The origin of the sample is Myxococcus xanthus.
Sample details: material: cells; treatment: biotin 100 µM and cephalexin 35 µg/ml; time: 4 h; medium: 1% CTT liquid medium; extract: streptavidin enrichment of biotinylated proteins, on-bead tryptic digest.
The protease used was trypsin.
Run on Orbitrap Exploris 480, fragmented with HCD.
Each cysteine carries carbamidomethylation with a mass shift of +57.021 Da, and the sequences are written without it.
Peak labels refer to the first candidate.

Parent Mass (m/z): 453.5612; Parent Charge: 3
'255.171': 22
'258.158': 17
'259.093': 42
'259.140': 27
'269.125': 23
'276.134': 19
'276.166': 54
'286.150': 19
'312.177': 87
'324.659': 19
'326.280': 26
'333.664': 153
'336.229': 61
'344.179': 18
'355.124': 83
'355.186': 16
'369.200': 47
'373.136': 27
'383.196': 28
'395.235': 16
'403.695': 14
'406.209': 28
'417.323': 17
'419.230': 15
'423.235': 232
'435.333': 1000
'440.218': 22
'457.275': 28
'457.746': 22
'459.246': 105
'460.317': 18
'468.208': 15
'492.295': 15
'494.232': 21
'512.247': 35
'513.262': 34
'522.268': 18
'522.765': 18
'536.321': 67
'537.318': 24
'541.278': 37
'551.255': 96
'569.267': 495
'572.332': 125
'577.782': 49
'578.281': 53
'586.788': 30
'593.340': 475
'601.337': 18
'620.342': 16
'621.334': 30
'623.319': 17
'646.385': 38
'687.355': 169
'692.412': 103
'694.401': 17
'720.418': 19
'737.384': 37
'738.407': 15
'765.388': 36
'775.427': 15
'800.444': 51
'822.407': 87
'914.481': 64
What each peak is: 312.18 [y2], 459.25 [y3], 572.33 [y4], 687.36 [y5], 344.18 [y5²⁺], 800.44 [y6], 914.48 [y7], 457.75 [y7²⁺], 522.27 [y8²⁺], 586.79 [y9²⁺], 513.26 [y8-H2O²⁺], 577.78 [y9-H2O²⁺], 578.28 [y9-NH3²⁺], 522.77 [y8²⁺ M+1]
Proposed sequence: SVEENLDLFHR, probability 99%
Modifications: none | Chemical formula: C59H91N17O20 | Theoretical neutral mass: 1357.6626 Da | Precursor error: -0.6 ppm | Explained intensity: 18% | Cleavages seen: 8 of 10 | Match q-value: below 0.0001 | Protein match: Glutamine--tRNA ligase (glnS, A0AAE6KRV6) | Position in protein: 152-162 | Species: Myxococcus xanthus | Precursor neutral mass: 1357.662 Da
Apparently also in the isolation window: ERPEGPVGLFTR [z=3] - 276.17 [y2], 286.15 [b2], 423.24 [y3], 512.25 [b4], 536.32 [y4], 569.27 [b5], 593.34 [y5], 692.41 [y6], 765.39 [b7], 822.41 [b8]